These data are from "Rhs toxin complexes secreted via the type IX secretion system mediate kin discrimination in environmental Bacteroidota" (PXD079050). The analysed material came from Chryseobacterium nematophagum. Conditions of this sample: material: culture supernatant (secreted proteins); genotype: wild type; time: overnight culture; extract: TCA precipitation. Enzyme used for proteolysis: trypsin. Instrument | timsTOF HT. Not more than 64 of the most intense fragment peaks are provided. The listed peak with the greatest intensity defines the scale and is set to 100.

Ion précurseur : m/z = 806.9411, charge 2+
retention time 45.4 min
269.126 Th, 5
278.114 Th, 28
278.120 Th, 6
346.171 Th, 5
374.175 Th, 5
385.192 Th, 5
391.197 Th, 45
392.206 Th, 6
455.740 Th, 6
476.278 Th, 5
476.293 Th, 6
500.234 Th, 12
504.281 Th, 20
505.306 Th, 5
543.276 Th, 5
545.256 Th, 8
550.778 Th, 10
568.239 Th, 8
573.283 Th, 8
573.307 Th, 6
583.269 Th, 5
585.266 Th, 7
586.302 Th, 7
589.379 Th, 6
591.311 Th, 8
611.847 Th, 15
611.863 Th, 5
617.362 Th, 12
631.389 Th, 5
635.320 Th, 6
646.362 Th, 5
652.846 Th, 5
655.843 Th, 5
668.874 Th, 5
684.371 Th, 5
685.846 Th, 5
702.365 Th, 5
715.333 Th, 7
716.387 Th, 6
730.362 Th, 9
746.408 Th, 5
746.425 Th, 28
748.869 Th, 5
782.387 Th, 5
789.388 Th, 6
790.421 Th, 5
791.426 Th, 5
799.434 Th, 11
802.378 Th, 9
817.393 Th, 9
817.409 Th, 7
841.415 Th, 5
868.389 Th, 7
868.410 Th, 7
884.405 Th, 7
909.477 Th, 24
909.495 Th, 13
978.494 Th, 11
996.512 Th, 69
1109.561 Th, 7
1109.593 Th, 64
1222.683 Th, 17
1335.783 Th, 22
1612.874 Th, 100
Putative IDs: {"YNILLSYTNDIRK": "50%", "YNLLLSYTNDIRK": "50%"}
Peaks accounted for (first sequence):
- 278.11: b2
- 374.18: b3-NH3
- 391.20: b3
- 504.28: b4
- 611.85: y10^2+
- 617.36: b5
- 746.41: y6
- 909.48: y7
- 978.49: y8-H2O
- 996.51: y8
- 1109.59: y9
- 1222.68: y10
- 1612.87: precursor